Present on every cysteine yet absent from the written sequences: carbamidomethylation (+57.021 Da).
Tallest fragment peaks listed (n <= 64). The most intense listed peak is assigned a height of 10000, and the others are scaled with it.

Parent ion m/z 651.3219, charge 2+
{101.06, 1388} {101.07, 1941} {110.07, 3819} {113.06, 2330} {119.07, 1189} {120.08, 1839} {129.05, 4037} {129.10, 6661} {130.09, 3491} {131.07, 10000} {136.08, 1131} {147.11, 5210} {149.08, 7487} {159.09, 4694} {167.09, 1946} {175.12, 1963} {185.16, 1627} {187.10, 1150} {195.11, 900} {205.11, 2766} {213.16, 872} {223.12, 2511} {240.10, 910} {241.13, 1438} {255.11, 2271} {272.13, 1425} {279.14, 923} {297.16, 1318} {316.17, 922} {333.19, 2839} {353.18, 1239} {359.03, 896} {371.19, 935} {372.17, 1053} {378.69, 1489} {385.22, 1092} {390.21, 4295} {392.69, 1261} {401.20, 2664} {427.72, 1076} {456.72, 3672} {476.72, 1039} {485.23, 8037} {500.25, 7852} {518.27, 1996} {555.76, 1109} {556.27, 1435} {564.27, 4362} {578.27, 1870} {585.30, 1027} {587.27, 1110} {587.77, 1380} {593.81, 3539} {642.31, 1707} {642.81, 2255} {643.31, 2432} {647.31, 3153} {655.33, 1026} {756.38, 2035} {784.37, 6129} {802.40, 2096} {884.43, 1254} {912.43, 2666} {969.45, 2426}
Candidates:
1) DRLDFHQGWK (secure)
Modifications: none
Monoisotopic mass: 1300.6313 Da
Cleavages seen: 9 of 9
Protein: Sentrin-specific protease 3 (SENP3, Q9H4L4)
Taxon: Homo sapiens
Neutral mass: 1300.629 Da
Residues the ladder does not order: none
Identified fragments:
{101.06, 1388} [?] {101.07, 1941} [immonium Q] {110.07, 3819} [immonium H] {113.06, 2330} [?] {119.07, 1189} [?] {120.08, 1839} [immonium F] {129.05, 4037} [?] {129.10, 6661} [y1-H2O] {130.09, 3491} [y1-NH3] {131.07, 10000} [?] {136.08, 1131} [?] {147.11, 5210} [y1] {149.08, 7487} [?] {159.09, 4694} [immonium W] {167.09, 1946} [?] {175.12, 1963} [?] {185.16, 1627} [?] {187.10, 1150} [?] {195.11, 900} [?] {205.11, 2766} [?] {213.16, 872} [?] {223.12, 2511} [?] {240.10, 910} [?] {241.13, 1438} [?] {255.11, 2271} [b2-NH3] {272.13, 1425} [b2] {279.14, 923} [?] {297.16, 1318} [?] {316.17, 922} [y2-NH3] {333.19, 2839} [y2] {353.18, 1239} [?] {359.03, 896} [?] {371.19, 935} [?] {372.17, 1053} [QGW internal] {378.69, 1489} [?] {385.22, 1092} [b3] {390.21, 4295} [y3] {392.69, 1261} [b6 2+] {401.20, 2664} [?] {427.72, 1076} [?] {456.72, 3672} [b7 2+] {476.72, 1039} [b8-NH3 2+] {485.23, 8037} [b8 2+] {500.25, 7852} [b4] {518.27, 1996} [y4] {555.76, 1109} [?] {556.27, 1435} [?] {564.27, 4362} [?] {578.27, 1870} [b9 2+] {585.30, 1027} [y9-NH3 2+] {587.27, 1110} [?] {587.77, 1380} [?] {593.81, 3539} [y9 2+] {642.31, 1707} [prec-H2O 2+] {642.81, 2255} [prec-NH3 2+] {643.31, 2432} [prec-NH3 2+ M+1] {647.31, 3153} [b5] {655.33, 1026} [y5] {756.38, 2035} [a6] {784.37, 6129} [b6] {802.40, 2096} [y6] {884.43, 1254} [a7] {912.43, 2666} [b7] {969.45, 2426} [b8]

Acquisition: Organism of origin: Homo sapiens. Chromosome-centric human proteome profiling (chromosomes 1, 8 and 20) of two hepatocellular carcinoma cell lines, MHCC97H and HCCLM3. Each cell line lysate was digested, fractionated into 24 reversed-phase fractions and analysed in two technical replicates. Sample conditions: run type: fraction series; strain: MHCC97H; material: cells; health: hepatocellular carcinoma; method: Q Exactive, data-dependent LC-MS/MS. Acquired with HCD fragmentation.